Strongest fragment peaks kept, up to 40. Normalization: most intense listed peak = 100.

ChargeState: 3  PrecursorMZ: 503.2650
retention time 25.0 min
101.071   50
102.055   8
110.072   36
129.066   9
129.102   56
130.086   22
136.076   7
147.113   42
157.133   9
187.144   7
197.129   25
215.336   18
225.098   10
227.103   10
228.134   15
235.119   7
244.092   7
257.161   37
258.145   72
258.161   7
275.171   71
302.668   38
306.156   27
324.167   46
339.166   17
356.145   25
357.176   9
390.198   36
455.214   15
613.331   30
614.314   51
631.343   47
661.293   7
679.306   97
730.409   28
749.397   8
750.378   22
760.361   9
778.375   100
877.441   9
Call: VSHPEEVVQLDQK
Conf.: confident, 99%
Lower-ranked matches: nothing close
Marked peaks:
| m/z | ion |
|---|---|
| 147.113 | y1 |
| 275.171 | y2 |
| 390.198 | y3 |
| 631.343 | y5 |
| 730.409 | y6 |
| 324.167 | b3 |
| 679.306 | b6 |
| 778.375 | b7 |
| 877.441 | b8 |
| 129.102 | y1-18 |
| 130.086 | y1-17 |
| 257.161 | y2-18 |
| 258.145 | y2-17 |
| 613.331 | y5-18 |
| 614.314 | y5-17 |
| 306.156 | b3-18 |
| 661.293 | b6-18 |
| 760.361 | b7-18 |
| 750.378 | a7 |
| 225.098 | internal-SH |
| 227.103 | internal-PE |
| 228.134 | internal-VQ |
| 235.119 | internal-HP |
| 244.092 | internal-DQ |
| 356.145 | internal-PEE |
| 357.176 | internal-QLD |
| 455.214 | internal-PEEV |
| 101.071 | imm Q |
| 102.055 | imm E |
| 110.072 | imm H |

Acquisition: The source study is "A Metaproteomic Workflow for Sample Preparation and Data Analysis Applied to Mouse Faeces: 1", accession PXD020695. The sample: organism: mouse gut metagenome; material: faeces. The enzyme used for digestion was trypsin. Fragmentation was carried out by HCD, with Q Exactive HF as the instrument.